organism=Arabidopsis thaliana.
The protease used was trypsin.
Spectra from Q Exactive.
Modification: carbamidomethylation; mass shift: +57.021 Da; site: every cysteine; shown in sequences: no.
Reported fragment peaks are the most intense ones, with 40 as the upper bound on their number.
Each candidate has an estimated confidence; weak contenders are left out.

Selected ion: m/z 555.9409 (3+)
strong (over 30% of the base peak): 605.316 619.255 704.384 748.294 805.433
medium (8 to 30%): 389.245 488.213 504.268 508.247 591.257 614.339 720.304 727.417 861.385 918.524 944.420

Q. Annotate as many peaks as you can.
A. 389.245 is y3; 488.213 is b4; 504.268 is y4; 591.257 is a5; 605.316 is y5; 619.255 is b5; 704.384 is y6; 720.304 is a6; 748.294 is b6; 805.433 is y7; 861.385 is b7; 918.524 is y8; 944.420 is b8-18

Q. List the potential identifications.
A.
1) RN[+0.9840]DTMELTVTDIEK (prob. 0.95)

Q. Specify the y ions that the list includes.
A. y3, y4, y5, y6, y7 and y8.

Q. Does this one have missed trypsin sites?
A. 1, on the C-terminal side of R1.